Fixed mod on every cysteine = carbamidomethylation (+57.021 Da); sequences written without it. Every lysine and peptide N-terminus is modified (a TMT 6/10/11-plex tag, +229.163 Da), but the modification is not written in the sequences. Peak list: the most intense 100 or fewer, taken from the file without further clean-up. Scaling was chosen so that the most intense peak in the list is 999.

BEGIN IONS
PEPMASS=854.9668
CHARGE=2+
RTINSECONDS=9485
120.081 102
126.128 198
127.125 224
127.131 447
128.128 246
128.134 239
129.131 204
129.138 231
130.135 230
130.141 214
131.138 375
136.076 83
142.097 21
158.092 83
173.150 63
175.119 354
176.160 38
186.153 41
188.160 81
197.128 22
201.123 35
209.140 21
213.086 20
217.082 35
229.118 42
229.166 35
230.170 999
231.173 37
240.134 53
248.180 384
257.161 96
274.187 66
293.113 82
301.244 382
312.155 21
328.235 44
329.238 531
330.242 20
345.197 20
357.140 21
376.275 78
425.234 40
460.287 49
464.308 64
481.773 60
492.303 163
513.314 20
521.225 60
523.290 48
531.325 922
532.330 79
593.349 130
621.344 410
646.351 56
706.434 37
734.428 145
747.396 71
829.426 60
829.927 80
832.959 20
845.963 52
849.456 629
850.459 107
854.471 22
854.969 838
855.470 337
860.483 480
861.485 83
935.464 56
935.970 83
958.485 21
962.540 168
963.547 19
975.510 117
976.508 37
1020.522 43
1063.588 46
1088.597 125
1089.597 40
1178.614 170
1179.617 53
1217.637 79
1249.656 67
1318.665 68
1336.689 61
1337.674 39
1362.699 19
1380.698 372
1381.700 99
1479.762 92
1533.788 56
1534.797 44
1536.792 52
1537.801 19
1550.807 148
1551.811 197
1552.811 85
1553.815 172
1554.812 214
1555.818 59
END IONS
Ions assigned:
y1 +R	175.119
y2 +V	274.187
y4 +SV	460.287
y5 +A	531.325
y6 +D	646.351
y7 +T	747.396
y8 +I	860.483
y9 +D	975.510
y10 +I	1088.597
y11 +E	1217.637
y12 +Y	1380.698
b1 +V	329.238
b2 +Y	492.303
b3 +E	621.344
b4 +I	734.428
b5 +D	849.456
b6 +I	962.540
b7 +T	1063.588
b8 +D	1178.614
b9 +A	1249.656
b10 +S	1336.689
y1-NH3	158.092
y2-NH3	257.161
y5-H2O	513.314
y9-NH3	958.485
y12-H2O	1362.699
b10-H2O	1318.665
a1	301.244
a2	464.308
a3	593.349
a4	706.434
precursor-H2O++	845.963
precursor++	854.969
ID-CO internal	201.123
TD internal	217.082
ID internal	229.118
YE internal	293.113
YEID internal	521.225
imm. Y	136.076
whole tag	230.170
reporter	126.128
reporter	127.125
reporter	127.131
reporter	128.128
reporter	128.134
reporter	129.131
reporter	129.138
reporter	130.135
reporter	130.141
reporter	131.138
whole tag isotope	231.173
b1 isotope	330.242
y5 isotope	532.330
b5 isotope	850.459
precursor++ isotope	855.470
y8 isotope	861.485
b6 isotope	963.547
y9 isotope	976.508
y10 isotope	1089.597
b8 isotope	1179.617
y12 isotope	1381.700
Peptide matches:
  VYEIDITDASVVR (very strong, 99%)
Calculated monoisotopic mass: 1707.9246 Da | Mass error: -3.3 ppm | Matched intensity: 81% | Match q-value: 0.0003 | From protein: WD repeat-containing protein 70 (WDR70, Q9NW82) | Location: 464-476 | Observed mass: 1707.919 Da

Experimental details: organism=Homo sapiens. Recorded for this sample: material: lung tissue; clinical group: never-smoker lung adenocarcinoma without EGFR or ALK alteration; extract: tryptic peptides, high-pH reversed-phase fraction, global proteome; fraction: 8. The sample was digested using trypsin. Which instrument and fragmentation? Q Exactive and HCD.